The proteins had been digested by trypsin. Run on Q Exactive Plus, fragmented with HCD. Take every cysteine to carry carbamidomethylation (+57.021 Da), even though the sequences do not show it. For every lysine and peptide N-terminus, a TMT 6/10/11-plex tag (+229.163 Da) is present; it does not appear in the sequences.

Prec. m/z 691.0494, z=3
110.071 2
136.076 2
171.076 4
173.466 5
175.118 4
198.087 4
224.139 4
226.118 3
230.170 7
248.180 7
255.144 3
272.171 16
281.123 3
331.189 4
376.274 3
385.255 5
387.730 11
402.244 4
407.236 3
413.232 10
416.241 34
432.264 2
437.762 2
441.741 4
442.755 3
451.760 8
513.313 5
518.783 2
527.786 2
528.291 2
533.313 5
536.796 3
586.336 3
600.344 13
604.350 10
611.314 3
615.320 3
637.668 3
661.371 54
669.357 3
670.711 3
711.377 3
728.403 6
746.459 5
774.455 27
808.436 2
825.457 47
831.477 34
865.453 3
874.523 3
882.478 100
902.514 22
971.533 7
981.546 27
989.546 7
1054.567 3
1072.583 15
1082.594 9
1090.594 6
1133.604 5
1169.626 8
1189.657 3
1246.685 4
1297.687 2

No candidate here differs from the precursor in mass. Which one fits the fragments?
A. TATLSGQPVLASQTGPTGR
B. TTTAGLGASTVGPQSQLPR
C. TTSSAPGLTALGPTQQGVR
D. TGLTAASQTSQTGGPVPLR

Answer B: TTTAGLGASTVGPQSQLPR. Matches among the b and y ions: 1 for A, 25 for B, 2 for C and 3 for D.

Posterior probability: 0.99
Interpreted peaks: 175.118 (y(1)), 226.118 (int PQ), 230.170 (intact tag), 255.144 (y(2)-NH3), 272.171 (y(2)), 385.255 (y(3)), 413.232 (y(7)++), 432.264 (b(2)), 441.741 (y(8)++), 513.313 (y(4)), 533.313 (b(3)), 586.336 (b(4)-H2O), 600.344 (y(5)), 604.350 (b(4)), 661.371 (b(5)), 711.377 (y(6)-NH3), 728.403 (y(6)), 746.459 (a(6)), 774.455 (b(6)), 808.436 (y(7)-NH3), 825.457 (y(7)), 831.477 (b(7)), 865.453 (y(8)-NH3), 874.523 (a(8)), 882.478 (y(8)), 902.514 (b(8)), 971.533 (b(9)-H2O), 981.546 (y(9)), 989.546 (b(9)), 1072.583 (b(10)-H2O), 1082.594 (y(10)), 1090.594 (b(10)), 1169.626 (y(11)), 1189.657 (b(11)), 1246.685 (b(12)), 1297.687 (y(13))